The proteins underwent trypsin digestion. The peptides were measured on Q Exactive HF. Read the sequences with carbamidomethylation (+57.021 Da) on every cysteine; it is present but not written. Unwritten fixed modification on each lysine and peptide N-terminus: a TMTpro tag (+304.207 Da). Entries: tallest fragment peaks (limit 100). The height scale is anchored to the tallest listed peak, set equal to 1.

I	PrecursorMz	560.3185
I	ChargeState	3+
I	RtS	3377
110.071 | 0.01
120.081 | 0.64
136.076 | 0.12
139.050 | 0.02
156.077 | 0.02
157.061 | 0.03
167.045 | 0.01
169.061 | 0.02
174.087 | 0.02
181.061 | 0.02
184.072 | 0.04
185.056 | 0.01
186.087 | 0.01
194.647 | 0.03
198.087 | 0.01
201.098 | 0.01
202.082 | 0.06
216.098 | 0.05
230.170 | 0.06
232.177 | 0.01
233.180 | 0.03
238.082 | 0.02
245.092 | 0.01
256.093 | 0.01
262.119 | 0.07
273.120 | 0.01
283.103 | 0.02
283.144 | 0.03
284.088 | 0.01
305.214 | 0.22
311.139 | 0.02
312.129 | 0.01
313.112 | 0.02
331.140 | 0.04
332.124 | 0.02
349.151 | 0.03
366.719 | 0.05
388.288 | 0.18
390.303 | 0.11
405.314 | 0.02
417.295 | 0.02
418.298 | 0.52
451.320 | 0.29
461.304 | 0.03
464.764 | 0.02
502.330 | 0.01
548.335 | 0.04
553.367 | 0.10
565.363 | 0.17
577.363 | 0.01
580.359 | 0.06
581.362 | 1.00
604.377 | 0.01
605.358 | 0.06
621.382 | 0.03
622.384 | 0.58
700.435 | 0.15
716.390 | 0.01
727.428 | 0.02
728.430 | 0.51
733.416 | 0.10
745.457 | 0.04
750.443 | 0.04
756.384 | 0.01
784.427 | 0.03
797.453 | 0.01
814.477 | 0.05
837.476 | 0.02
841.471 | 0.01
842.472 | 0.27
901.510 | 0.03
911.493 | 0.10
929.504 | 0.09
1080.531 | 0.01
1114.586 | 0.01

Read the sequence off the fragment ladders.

Since the precursor at m/z 560.3185 has charge 3+, its neutral mass is 1677.934 Da.

Here is the y series, read from the C-terminus and starting from water plus a proton (19.018):
y1 451.320: +432.302 = K(+304.21)
y2 565.363: +114.043 = N
y3 622.384: +57.021 = G
y4 750.443: +128.059 = Q
y5 837.476: +87.033 = S
Mass difference, last y ion to MH+: 841.46 = a gap (residues unknown)

Reading the b ions from the N-terminus, with a proton (1.007) as the start:
b1 418.298: +417.291 = L/I with the terminal +304.21
b2 581.362: +163.064 = Y
b3 728.430: +147.068 = F
b4 842.472: +114.042 = N
b5 929.504: +87.032 = S
b7 1114.586: +185.082 = perhaps A + N, or G + Q (order unknown)
(MH+ - H2O) less the final b ion: 546.34 = perhaps K(+304.21) + N (order unknown)

So the match is LYFNSQGNK, and its mass works out to 1677.934 Da. The masses do not tell L from I, so that choice is not read from the ladders.

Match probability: 99%
Annotation:
120.081 → Imm-F
136.076 → Imm-Y
174.087 → internal NS-28
184.072 → internal NS-18
186.087 → internal QG
198.087 → internal SQ-18
202.082 → internal NS
216.098 → internal SQ
262.119 → internal FN
273.120 → internal SQG
283.144 → internal YF-28
305.214 → intact tag
311.139 → internal YF
331.140 → internal FNS-18
349.151 → internal FNS
390.303 → a1
418.298 → b1
451.320 → y1
548.335 → y2-17
553.367 → a2
565.363 → y2
581.362 → b2
604.377 → y3-18
605.358 → y3-17
622.384 → y3
700.435 → a3
728.430 → b3
733.416 → y4-17
750.443 → y4
814.477 → a4
837.476 → y5
842.472 → b4
901.510 → a5
911.493 → b5-18
929.504 → b5
1114.586 → b7